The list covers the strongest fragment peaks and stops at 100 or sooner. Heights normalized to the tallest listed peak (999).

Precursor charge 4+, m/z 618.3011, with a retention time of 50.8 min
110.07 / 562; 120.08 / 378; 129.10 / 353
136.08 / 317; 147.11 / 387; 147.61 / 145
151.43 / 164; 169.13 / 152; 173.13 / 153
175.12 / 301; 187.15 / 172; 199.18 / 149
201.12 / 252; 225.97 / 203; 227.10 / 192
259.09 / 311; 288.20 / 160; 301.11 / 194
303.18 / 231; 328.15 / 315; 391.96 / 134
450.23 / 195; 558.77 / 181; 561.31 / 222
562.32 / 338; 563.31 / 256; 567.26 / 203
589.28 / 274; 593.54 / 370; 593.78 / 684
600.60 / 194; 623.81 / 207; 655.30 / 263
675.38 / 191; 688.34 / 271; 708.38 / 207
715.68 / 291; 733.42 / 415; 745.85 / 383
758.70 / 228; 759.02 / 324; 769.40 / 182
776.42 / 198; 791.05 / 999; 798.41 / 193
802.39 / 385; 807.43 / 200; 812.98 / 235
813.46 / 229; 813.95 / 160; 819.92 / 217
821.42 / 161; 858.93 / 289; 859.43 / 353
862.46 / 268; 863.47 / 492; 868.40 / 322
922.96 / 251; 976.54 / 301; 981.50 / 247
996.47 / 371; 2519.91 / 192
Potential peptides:
1. VPEYHQLLDEIHQC(+57.02)YLEQR: 99%
Theoretical neutral mass: 2469.1747 Da; Share of listed intensity explained: 39%; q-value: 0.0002; Neutral mass: 2469.175 Da; Stretches of unproven order: Y4-H5, Y15-E17
Annotated peaks: 791.05 y18^3, 110.07 imm(H), 802.39 y12^2, 745.85 y11^2, 996.47 y7, 593.54 y18^4, 859.43 y13^2 13C, 868.40 y6, 136.08 imm(Y), 175.12 y1, 715.68 y16^3, 858.93 y13^2, 688.34 y10^2, 922.96 y14^2, 303.18 y2, 758.70 y17^3, 623.81 y9^2, 708.38 y5, 567.26 y8^2, 169.13 a2

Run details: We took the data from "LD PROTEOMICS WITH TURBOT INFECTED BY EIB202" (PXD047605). Sample from Scophthalmus maximus. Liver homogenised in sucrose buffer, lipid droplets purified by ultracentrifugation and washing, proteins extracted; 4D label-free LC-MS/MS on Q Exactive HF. Sample details: material: liver lipid droplets; time: 48 hours post-injection; treatment: PBS injection (control). Cleaved with trypsin. Setup: Q Exactive HF, HCD.